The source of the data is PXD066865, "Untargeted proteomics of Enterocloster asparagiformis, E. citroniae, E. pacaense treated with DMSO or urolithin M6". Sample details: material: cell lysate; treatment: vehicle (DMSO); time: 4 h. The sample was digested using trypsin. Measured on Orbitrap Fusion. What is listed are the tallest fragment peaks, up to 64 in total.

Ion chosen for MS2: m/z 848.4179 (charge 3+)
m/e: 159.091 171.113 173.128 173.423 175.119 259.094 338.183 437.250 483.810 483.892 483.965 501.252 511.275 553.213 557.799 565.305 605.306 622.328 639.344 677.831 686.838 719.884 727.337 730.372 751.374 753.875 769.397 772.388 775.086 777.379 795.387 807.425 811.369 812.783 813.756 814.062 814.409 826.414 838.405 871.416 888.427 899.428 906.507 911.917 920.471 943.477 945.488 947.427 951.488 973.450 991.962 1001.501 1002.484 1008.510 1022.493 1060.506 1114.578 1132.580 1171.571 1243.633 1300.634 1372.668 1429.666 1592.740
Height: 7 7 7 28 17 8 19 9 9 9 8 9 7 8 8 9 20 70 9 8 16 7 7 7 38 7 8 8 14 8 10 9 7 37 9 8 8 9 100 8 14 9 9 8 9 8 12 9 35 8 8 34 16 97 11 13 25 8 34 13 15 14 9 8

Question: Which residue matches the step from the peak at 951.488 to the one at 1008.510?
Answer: The separation is 57.022, consistent with glycine (G) at residue mass 57.021.

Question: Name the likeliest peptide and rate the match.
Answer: FGQSGKPADLLEEYGLSEGQVYR (near certain, 99%)

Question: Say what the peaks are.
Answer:
171.11 internal GL
175.12 y1+
259.09 internal EE
338.18 y2+
437.25 y3+
501.25 b10++
557.80 b11++
565.31 y4+
605.31 b6+
622.33 y5+
677.83 b13-H2O++
686.84 b13++
751.37 y6+
838.41 y7+
888.43 b9+
951.49 y8+
1001.50 b10+
1008.51 y9+
1114.58 b11+
1171.57 y10+
1243.63 b12+
1300.63 y11+
1372.67 b13+
1429.67 y12+
1592.74 b15+

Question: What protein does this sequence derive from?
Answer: Transketolase, pyridine binding domain protein (CLOSTASPAR_06530, C0DB75, [Clostridium] asparagiforme), residues 281 to 303.

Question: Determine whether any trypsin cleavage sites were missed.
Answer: No, none.

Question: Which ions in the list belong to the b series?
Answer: b6, b9, b10, b11, b12, b13 and b15.

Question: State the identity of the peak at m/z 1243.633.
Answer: m/z 1243.633 = b12+; the first 12 residues (FGQSGKPADLLE), charge 1+.